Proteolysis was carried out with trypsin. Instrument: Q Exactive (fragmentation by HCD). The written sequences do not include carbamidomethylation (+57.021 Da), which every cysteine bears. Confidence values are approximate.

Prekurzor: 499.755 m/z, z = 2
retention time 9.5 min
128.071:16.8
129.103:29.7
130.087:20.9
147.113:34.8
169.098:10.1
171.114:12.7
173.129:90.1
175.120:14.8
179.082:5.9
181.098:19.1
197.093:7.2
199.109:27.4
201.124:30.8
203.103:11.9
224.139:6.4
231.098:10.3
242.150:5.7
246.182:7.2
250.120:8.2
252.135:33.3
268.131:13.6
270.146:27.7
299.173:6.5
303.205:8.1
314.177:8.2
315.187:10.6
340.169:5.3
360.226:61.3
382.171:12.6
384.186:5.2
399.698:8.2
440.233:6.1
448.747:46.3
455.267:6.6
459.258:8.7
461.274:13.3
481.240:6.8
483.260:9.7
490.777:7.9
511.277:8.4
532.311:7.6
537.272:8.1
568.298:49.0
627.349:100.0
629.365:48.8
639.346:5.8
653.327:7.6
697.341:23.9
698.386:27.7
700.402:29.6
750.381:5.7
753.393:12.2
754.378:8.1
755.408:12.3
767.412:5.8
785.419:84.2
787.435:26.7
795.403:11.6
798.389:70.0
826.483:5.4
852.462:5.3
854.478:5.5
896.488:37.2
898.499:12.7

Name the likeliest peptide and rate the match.
TVTEGGAAHR
Reliability: near certain
Alternatives: none

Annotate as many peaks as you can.
173.129 is a2+, 175.120 is y1+, 201.124 is b2+, 340.169 is y7-H2O++, 399.698 is y8++, 511.277 is y5+, 568.298 is y6+, 697.341 is y7+, 798.389 is y8+

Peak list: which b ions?
b2.

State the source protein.
Neurabin-2 (PPP1R9B, Q96SB3), residues 530 to 539.

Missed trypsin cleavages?
No site was missed.

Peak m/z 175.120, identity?
m/z 175.120 is identified as y1+, representing the last residue (R), charge 1+.